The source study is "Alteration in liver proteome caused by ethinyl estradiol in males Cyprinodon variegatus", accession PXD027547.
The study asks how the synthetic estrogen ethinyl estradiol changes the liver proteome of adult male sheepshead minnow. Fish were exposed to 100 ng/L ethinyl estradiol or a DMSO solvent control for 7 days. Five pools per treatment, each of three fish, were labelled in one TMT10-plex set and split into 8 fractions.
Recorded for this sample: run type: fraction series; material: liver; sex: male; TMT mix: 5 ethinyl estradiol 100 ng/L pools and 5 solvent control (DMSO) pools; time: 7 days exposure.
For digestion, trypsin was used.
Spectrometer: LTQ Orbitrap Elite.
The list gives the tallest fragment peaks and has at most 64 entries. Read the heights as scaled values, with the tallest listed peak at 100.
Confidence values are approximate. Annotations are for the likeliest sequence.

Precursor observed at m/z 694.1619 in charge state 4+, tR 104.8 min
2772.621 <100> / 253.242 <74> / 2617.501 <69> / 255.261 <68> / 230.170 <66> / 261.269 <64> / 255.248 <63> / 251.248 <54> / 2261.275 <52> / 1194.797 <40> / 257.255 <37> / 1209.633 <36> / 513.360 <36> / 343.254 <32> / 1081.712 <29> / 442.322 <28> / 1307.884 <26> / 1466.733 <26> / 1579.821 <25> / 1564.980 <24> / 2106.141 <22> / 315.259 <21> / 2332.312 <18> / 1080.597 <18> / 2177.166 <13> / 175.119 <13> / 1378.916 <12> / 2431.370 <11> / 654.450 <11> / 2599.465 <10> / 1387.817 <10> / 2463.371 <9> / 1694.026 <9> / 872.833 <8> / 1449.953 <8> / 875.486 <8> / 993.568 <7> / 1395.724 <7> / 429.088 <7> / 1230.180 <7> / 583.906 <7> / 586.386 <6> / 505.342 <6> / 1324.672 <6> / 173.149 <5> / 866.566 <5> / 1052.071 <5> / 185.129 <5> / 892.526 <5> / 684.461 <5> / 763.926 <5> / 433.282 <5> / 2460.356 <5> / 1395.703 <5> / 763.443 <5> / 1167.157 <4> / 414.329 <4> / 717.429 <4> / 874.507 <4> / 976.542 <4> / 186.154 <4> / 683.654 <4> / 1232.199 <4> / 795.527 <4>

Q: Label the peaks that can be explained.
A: 175.12 -> y1, 892.53 -> y6, 993.57 -> y7, 1080.60 -> y8, 1209.63 -> y9, 1324.67 -> y10, 1395.70 -> y11, 1466.73 -> y12, 1579.82 -> y13, 875.49 -> y15++, 2261.28 -> y18, 2332.31 -> y19, 2431.37 -> y20, 343.25 -> b1, 442.32 -> b2, 513.36 -> b3, 1081.71 -> b7, 1194.80 -> b8, 1307.88 -> b9, 654.45 -> b9++, 1378.92 -> b10, 1449.95 -> b11, 1564.98 -> b12, 1694.03 -> b13, 2599.47 -> b20, 586.39 -> y3-NH3, 717.43 -> y4-NH3, 874.51 -> y6-H2O, 976.54 -> y7-NH3, 315.26 -> a1, 414.33 -> a2, 185.13 -> int(LA), 795.53 -> int(PGK(tmt)GIL), 230.17 -> intact tag

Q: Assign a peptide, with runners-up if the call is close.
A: (tmt)-IVAPGK(tmt)GILAADESTGTMAK(tmt)R, secure

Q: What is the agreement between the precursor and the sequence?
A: By calculation the m/z is 694.1608, which means an error of +1.6 ppm.

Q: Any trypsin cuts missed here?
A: After K6 and K20; 2 in total.

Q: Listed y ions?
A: y1, y6, y7, y8, y9, y10, y11, y12, y13, y15, y18, y19 and y20.